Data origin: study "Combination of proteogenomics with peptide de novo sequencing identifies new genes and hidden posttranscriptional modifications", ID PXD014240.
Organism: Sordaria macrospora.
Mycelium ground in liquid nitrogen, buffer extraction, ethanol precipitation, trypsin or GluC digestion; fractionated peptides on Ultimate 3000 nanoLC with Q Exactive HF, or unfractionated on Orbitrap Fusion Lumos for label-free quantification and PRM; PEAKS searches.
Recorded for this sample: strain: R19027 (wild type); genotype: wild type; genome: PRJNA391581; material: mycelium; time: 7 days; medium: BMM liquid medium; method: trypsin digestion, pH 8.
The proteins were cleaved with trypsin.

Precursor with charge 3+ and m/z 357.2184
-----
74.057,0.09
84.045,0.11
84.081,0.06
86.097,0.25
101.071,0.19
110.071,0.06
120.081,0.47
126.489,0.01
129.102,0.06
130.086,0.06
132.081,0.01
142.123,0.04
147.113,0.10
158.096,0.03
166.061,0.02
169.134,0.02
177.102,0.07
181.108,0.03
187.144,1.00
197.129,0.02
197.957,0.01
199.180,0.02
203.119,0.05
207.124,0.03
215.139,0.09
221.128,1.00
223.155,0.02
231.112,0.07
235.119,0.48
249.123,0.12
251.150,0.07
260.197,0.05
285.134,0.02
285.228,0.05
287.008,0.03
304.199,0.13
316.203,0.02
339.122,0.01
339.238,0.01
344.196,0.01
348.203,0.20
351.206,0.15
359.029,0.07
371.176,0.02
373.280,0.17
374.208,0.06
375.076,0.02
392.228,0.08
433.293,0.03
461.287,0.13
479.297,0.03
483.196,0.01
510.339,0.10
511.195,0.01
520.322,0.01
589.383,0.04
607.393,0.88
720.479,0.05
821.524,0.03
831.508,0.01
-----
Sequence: TFTIPHLLK
Confidence: 0.99
Chemical formula: C52H84N12O12
Calculated mass: 1068.6332 Da
Precursor mass error: +0.2 ppm
Cleavages seen: 7 of 8
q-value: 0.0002
Protein: Trehalose-6-phosphate phosphatase (SMACR_07606, A0A8S9A197)
Peptide ends: one end was not made by the enzyme
Order not shown by the fragments: T1-F2
Assignments:
  187.14 y3^2
  221.13 a2
  607.39 y5
  235.12 internal-PH
  120.08 Imm-F
  86.10 Imm-L/I
  348.20 internal-IPH
  373.28 y3
  461.29 internal-IPHL
  304.20 y5^2
  249.12 b2
  147.11 y1
  510.34 y4
  215.14 internal-TI
  251.15 internal-HL
  231.11 b2-H2O
  129.10 y1-H2O
  110.07 Imm-H
  84.08 Imm-K-NH3
  130.09 y1-NH3
  720.48 y6
  260.20 y2
  821.52 y7
  207.12 internal-PH-CO
  223.16 internal-HL-CO
  197.13 internal-TI-H2O